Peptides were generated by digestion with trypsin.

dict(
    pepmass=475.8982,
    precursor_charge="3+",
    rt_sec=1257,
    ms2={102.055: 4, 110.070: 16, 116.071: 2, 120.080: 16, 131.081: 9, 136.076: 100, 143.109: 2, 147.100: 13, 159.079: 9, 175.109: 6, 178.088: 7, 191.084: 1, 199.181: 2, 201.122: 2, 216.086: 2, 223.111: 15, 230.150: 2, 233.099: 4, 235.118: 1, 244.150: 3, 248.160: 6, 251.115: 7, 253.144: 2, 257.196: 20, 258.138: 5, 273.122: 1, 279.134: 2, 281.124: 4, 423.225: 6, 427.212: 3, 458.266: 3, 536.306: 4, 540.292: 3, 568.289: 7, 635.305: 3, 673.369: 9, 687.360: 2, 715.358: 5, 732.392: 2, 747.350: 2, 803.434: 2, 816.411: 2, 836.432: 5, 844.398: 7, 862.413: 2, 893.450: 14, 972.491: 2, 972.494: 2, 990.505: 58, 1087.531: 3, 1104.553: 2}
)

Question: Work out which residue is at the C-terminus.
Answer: Lysine [K].

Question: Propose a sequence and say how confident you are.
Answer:
1. YSANPGYHLFEK: 0.99

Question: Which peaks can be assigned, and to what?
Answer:
423.225 y3
536.306 y4
673.369 y5
836.432 y6
893.450 y7
990.505 y8
1104.553 y9
972.494 y8-18
1087.531 y9-17
223.111 a2
273.122 SAN internal
568.289 PGYHL internal
715.358 PGYHLF internal
102.055 imm. E
110.070 imm. H
120.080 imm. F
136.076 imm. Y

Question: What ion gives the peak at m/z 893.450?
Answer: The annotation at m/z 893.450 is y7, which stands for the last 7 residues (GYHLFEK), charge 1+.

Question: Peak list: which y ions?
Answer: y3, y4, y5, y6, y7, y8 and y9.

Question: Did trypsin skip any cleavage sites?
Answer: No missed cleavages.